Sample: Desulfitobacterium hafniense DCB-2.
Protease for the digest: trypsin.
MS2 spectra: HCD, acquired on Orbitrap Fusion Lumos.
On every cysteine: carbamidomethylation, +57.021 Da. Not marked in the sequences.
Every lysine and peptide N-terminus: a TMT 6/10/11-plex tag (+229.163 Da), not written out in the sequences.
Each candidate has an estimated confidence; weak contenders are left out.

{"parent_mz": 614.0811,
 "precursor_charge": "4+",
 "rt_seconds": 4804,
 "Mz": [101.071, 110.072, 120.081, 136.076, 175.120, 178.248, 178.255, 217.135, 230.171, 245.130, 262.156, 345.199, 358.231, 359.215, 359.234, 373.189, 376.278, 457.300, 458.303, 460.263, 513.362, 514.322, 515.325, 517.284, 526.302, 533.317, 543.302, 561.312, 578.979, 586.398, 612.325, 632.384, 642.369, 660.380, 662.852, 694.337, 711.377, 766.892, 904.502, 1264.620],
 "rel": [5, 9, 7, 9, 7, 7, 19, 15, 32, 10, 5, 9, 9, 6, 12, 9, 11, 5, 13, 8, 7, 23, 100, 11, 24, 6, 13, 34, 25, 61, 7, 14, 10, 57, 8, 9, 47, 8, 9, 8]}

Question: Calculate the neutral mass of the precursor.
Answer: Using (m/z − 1.00728) × 4, the mass is 2452.295 Da.

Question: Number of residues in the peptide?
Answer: Number of residues: 17.

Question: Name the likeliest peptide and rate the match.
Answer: ETTVPFQPTGDKPVYCR [0.99]

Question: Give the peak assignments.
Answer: y1 (175.12), y5 (694.34), y6(2+) (526.30), y8(2+) (612.33), y9(2+) (662.85), y10(2+) (711.38), b1 (359.22), b2 (460.26), b3 (561.31), b4 (660.38), b6 (904.50), y11-NH3(2+) (766.89), b3-H2O (543.30), b4-H2O (642.37), a3 (533.32), a4 (632.38), PFQ internal (373.19), imm. Q (101.07), imm. F (120.08), imm. Y (136.08), cleaved tag (230.17)

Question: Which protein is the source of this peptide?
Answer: Uncharacterized protein (Dhaf_1141, B8FZX6), residues 74 to 90.

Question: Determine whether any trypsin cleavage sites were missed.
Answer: It has none.